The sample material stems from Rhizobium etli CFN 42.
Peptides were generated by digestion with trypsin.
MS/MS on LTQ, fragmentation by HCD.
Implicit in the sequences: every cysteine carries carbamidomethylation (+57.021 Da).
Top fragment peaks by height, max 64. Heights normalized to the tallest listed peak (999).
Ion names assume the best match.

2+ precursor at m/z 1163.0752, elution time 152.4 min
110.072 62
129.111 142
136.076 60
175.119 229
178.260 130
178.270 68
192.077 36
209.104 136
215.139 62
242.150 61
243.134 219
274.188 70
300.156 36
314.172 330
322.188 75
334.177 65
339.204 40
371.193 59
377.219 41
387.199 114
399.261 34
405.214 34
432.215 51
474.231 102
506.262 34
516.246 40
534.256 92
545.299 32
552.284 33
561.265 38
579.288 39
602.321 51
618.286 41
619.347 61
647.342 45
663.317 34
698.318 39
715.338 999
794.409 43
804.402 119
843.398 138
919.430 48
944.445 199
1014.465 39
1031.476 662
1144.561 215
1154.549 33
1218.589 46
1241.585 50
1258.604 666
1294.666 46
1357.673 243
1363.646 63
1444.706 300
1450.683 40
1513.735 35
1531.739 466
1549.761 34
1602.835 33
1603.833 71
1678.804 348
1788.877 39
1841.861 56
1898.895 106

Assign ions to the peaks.
- y1 +R, 175.12
- y3 +PD, 387.20
- y4 +S, 474.23
- y5 +S, 561.27
- y6 +G, 618.29
- y7 +P, 715.34
- y8 +Q, 843.40
- y9 +T, 944.45
- y10 +S, 1031.48
- y11 +I, 1144.56
- y12 +N, 1258.60
- y13 +V, 1357.67
- y14 +S, 1444.71
- y15 +S, 1531.74
- y16 +F, 1678.80
- y17 +Y, 1841.86
- y18 +G, 1898.90
- b2 +LE, 243.13
- b3 +A, 314.17
- b6 +LGY, 647.34
- b7 +F, 794.41
- b12, 1294.67
- y7-17, 698.32
- y12-17, 1241.59
- y15-18, 1513.74
- a2, 215.14
- a6, 619.35
- int. ALG, 242.15
- int. LGY, 334.18
- int. EALG, 371.19
- int. ALGY, 405.21
- Imm-Y, 136.08

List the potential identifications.
LEALGYFSSVNISTQPGSSPDR, 99%